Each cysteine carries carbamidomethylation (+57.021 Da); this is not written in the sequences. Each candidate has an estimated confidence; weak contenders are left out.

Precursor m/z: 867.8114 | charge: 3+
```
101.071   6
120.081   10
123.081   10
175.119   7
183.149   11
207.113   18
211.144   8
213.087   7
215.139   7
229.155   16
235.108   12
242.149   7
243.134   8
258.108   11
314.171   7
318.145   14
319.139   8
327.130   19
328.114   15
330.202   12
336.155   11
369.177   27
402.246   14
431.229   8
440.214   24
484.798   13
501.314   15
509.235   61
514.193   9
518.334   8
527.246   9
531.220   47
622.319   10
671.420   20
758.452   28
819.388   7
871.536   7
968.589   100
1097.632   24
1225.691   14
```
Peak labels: 175.119 -> y1 +R | 402.246 -> y4 +GAV | 501.314 -> y5 +V | 671.420 -> y7 +GI | 758.452 -> y8 +S | 871.536 -> y9 +L | 968.589 -> y10 +P | 484.798 -> y10++ | 1097.632 -> y11 +E | 1225.691 -> y12 +Q | 235.108 -> b2 +SF | 336.155 -> b3 +T | 318.145 -> b3-H2O | 431.229 -> b4-H2O | 819.388 -> b8-H2O | 207.113 -> a2 | 183.149 -> int. PL-CO | 211.144 -> int. PL | 215.139 -> int. TL | 242.149 -> int. LQ | 243.134 -> int. EI | 258.108 -> int. QE | 314.171 -> int. AEI | 101.071 -> imm Q | 120.081 -> imm F
Putative peptide: SFTLTSAEILEALQEPLSGIVGAVR, probable, 90%
Modified residues: none; Precursor mass error: +2.4 ppm; Intensity explained: 58%; Backbone bonds with an ion: 11 of 24; Source protein: Cell shape-determining protein MreB (mreB_1, A0A0C9N220); Species: Legionella pneumophila; Precursor neutral mass: 2600.412 Da

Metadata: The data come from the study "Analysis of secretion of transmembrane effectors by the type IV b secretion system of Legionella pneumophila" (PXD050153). Organism of origin: Legionella pneumophila. Cleaved with trypsin. These are HCD spectra acquired on Q Exactive.